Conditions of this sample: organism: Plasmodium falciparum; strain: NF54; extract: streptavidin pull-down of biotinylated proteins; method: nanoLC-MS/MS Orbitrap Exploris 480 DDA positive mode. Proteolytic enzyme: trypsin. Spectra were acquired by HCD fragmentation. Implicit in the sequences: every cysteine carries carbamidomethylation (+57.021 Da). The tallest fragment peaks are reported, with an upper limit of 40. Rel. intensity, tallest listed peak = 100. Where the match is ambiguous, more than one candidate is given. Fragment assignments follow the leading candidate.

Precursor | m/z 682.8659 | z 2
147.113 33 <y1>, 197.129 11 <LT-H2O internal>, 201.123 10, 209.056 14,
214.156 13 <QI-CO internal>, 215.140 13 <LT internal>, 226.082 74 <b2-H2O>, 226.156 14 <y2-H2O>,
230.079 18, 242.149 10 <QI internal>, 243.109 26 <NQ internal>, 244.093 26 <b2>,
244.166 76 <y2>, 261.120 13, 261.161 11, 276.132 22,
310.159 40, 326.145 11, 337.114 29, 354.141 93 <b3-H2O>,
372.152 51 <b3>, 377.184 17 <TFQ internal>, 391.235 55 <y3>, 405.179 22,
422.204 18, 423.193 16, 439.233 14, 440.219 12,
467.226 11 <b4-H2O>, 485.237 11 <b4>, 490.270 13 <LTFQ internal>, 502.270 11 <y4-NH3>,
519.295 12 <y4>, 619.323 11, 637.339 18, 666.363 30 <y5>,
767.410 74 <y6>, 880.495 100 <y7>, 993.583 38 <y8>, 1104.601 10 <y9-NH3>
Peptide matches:
* ENQILTFQFPK	99%
Chemical formula: C64H97N15O18; Error: +2.7 ppm; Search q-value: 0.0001